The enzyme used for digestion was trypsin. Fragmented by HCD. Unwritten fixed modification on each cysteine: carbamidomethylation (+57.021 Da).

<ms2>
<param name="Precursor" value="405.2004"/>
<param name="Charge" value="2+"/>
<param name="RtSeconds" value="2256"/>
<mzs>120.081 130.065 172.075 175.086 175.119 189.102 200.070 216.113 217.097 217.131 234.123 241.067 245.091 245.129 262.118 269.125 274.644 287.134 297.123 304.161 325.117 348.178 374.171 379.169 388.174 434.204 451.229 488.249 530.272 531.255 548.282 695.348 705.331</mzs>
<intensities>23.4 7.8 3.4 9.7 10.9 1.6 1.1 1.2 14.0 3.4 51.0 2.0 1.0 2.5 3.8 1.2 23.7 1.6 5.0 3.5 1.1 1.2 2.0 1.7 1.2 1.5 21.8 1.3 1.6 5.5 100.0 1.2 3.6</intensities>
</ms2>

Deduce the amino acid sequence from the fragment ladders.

The neutral mass calculated from the precursor m/z 405.2004 and charge 2+ is 808.386 Da.

With water plus a proton (19.018) as the starting point, the y ladder from the C-terminus reads:
y1 175.119: +156.101 = R
y2 304.161: +129.042 = E
y3 451.229: +147.068 = F
y4 548.282: +97.053 = P
y5 695.348: +147.066 = F
Subtracting the last y ion from MH+: 114.05 = N

The matching peptide is NFPFER; 808.387 Da is its calculated mass.

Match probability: 99%
Peak annotations: {"y4": 548.282, "a2": 234.123, "y4++": 274.644, "immonium F": 120.081, "y3": 451.229, "y1": 175.119, "y4-NH3": 531.255, "b2": 262.118, "y2": 304.161, "internal-FP-CO": 217.131, "internal-FP": 245.129, "internal-PFE": 374.171, "y4-H2O": 530.272, "y2-NH3": 287.134, "y3-NH3": 434.204, "y5": 695.348, "y5++": 348.178, "b2-NH3": 245.091}